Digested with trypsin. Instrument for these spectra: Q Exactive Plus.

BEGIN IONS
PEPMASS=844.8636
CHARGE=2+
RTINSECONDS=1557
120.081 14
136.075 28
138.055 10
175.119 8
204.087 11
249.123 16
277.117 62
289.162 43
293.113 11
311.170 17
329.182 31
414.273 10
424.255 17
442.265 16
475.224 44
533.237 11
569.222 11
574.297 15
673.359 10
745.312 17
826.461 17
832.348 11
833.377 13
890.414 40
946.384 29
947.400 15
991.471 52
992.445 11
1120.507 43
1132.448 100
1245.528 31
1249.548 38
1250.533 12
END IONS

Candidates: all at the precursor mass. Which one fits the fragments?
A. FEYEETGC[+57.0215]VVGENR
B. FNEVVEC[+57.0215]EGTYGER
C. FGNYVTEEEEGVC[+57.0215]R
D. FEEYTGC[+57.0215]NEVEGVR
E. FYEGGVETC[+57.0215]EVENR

A, that is, FEYEETGC[+57.0215]VVGENR.

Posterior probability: 0.99
Peak annotations:
b2	277.117
y9	991.471
y4	475.224
y10	1120.507
y2	289.162
y8	890.414
y11	1249.548
imm Y	136.075
a2	249.123
y5	574.297
imm F	120.081
b4	569.222
int EY	293.113
y6	673.359
y1	175.119
Further peaks fit a co-eluting peptide: LSAGLIGENSPDEDGGR, charge 2, m/z 843.90; its peaks: b4 329.182, b5 442.265, y7 745.312, y9 946.384, y11 1132.448, y12 1245.528